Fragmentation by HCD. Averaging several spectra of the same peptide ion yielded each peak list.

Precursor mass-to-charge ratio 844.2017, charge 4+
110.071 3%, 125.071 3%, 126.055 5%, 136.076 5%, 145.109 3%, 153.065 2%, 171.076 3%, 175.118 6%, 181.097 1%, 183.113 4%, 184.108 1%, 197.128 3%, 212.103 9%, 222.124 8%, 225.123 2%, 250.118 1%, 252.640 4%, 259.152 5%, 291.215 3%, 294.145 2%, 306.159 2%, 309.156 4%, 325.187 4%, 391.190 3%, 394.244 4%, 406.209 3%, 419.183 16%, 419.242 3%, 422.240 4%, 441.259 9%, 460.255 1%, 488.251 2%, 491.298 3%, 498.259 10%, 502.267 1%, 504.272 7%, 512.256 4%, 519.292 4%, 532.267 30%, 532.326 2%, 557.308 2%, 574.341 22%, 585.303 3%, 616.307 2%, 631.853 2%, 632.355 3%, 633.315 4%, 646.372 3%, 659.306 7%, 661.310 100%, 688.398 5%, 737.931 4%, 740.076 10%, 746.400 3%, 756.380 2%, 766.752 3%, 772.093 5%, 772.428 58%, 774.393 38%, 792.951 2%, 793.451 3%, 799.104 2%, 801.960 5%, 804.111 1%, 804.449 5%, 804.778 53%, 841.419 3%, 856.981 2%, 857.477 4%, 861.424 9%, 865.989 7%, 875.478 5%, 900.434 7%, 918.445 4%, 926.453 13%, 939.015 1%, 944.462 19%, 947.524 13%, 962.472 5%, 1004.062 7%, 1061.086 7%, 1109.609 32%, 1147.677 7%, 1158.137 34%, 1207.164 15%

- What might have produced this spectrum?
  (itraq4)-NC(cam)IEISTPPPNLYQQVIDK(itraq4)TQNLIMR
Estimated probability: 99%

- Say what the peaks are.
  imm(Y) 136.076
cleaved tag 145.109
y1 175.118
int PN-CO 184.108
int PN 212.103
b1 259.152
y2 306.159
int PPN 309.156
int PNL 325.187
a2 391.190
int PPPN 406.209
b2 419.183
y3 419.242
int PPNL 422.240
int PNLY 488.251
a3 504.272
int PPPNL 519.292
b3 532.267
y4 532.326
y8(2+) 574.341
int PPNLY 585.303
int PNLYQ 616.307
y9(2+) 631.853
y9(2+) isotope 632.355
a4 633.315
y5 646.372
b4 661.310
y10(2+) 688.398
y11(2+) 737.931
y17(3+) 740.076
a5 746.400
b5-H2O 756.380
y18(3+) 772.428
b5 774.393
y12-H2O(2+) 792.951
y12-NH3(2+) 793.451
y12(2+) 801.960
y19(3+) 804.778
y13-H2O(2+) 856.981
b6 861.424
y13(2+) 865.989
y7 875.478
y14-NH3(2+) 939.015
b7-H2O 944.462
y14(2+) 947.524
b7 962.472
y15(2+) 1004.062
y16(2+) 1061.086
y17(2+) 1109.609
y8 1147.677
y18(2+) 1158.137

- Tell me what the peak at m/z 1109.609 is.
  The peak at m/z 1109.609 is the ion y17(2+), which here means the last 17 residues (PNLYQQVIDKTQNLIMR), charge 2+.

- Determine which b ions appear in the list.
  b1, b2, b3, b4, b5, b6 and b7.

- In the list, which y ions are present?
  y1, y2, y3, y4, y5, y7, y8, y9, y10, y11, y12, y13, y14, y15, y16, y17, y18 and y19.